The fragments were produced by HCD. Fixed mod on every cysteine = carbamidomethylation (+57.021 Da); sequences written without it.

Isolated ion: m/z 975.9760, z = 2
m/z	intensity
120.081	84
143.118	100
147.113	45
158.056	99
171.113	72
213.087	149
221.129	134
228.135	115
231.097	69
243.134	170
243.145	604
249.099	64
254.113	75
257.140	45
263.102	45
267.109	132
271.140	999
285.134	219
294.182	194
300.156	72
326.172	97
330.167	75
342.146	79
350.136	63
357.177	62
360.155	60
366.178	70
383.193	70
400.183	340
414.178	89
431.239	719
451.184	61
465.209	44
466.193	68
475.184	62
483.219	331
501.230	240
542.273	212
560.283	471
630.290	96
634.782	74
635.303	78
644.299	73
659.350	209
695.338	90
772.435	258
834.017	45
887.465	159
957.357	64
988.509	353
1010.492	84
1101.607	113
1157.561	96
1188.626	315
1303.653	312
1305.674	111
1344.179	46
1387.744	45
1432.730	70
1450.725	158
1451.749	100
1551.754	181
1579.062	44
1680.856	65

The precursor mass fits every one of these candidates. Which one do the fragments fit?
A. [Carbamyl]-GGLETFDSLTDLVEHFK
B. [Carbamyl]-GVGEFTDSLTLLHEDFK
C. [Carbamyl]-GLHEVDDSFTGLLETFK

A, which is [Carbamyl]-GGLETFDSLTDLVEHFK. b and y ion matches: 15 for A, 3 for B and 2 for C.

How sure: very high, 99%
Interpreted peaks: imm(F) 120.081, int(GL-CO) 143.118, y_1 147.113, b_2 158.056, int(GL) 171.113, int(ET-H2O) 213.087, int(ET) 231.097, int(LE) 243.134, a_3 243.145, int(EH-H2O) 249.099, int(HF-CO) 257.140, int(FD) 263.102, int(EH) 267.109, b_3 271.140, int(HF) 285.134, y_2 294.182, int(GLE) 300.156, int(LTD) 330.167, int(FDS) 350.136, int(VEH) 366.178, b_4 400.183, int(EHF) 414.178, y_3 431.239, int(TFDS) 451.184, b_5-H2O 483.219, b_5 501.230, y_4-H2O 542.273, y_4 560.283, b_6-H2O 630.290, y_5 659.350, y_6 772.435, y_7 887.465, y_8 988.509, y_10 1188.626, y_11 1303.653, y_12 1450.725